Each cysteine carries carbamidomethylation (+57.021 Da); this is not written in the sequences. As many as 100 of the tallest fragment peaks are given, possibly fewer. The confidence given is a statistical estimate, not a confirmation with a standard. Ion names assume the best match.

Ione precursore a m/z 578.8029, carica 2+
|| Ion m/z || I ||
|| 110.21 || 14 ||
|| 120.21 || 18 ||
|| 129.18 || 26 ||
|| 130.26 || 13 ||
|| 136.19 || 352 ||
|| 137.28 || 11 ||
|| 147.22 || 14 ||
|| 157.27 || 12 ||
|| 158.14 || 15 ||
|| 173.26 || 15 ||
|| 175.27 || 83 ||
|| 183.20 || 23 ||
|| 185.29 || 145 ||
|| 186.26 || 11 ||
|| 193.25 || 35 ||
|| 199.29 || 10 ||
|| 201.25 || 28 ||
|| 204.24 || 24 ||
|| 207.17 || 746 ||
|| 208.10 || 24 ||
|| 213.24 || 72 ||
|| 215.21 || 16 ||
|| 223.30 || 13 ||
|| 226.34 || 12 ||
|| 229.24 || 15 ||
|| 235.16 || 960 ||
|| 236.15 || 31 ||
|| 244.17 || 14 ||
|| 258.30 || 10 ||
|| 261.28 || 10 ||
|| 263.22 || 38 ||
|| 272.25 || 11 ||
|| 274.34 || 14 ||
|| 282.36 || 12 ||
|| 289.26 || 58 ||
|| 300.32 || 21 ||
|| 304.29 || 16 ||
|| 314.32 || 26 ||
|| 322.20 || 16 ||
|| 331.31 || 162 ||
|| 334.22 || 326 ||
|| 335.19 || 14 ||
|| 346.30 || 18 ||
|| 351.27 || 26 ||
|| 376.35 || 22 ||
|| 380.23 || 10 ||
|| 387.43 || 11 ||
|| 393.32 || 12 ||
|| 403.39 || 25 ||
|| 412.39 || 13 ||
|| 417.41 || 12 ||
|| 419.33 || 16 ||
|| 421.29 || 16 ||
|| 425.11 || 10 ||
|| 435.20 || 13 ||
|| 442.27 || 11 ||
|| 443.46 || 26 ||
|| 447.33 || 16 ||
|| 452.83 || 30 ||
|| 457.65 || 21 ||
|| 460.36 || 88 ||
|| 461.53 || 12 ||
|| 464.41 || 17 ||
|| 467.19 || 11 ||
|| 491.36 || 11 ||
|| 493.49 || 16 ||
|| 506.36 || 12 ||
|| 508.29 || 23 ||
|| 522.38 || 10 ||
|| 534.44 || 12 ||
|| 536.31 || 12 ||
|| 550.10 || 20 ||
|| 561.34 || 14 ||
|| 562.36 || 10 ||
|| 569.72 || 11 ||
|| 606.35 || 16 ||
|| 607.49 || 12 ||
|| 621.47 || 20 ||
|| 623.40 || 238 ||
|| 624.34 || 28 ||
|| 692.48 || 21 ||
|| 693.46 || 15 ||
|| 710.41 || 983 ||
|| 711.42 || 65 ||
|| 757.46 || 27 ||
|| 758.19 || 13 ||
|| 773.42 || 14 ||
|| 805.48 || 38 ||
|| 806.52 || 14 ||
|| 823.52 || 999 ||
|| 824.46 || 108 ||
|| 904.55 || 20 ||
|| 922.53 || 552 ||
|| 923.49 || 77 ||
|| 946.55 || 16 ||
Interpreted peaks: 175.27 (y1+), 331.31 (y3+), 460.36 (y4+), 623.40 (y5+), 710.41 (y6+), 823.52 (y7+), 922.53 (y8+), 235.16 (b2+), 334.22 (b3+), 314.32 (y3-NH3+), 692.48 (y6-H2O+), 805.48 (y7-H2O+), 452.83 (y8-H2O++), 207.17 (a2+), 136.19 (Imm-Y), 461.53 (y4+ isotope), 624.34 (y5+ isotope), 711.42 (y6+ isotope), 824.46 (y7+ isotope), 923.49 (y8+ isotope)
Candidates:
#1 AYVLSYEGVR: almost certain
Formula: C53H81N13O16 | Monoisotopic mass: 1155.5924 Da | Precursor error: -1.0 ppm | Protein match: Uncharacterized protein (SPN3US_0201, G5DEU4) | Taxon: Salmonella phage

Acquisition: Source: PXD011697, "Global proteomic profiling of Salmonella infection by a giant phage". Sample species: Salmonella phage SPN3US. Recorded for this sample: material: cells; medium: M9CA medium with glucose. Proteins were digested with trypsin. Spectra from Orbitrap Fusion Lumos. Expect fragment mass errors of up to 0.5 m/z.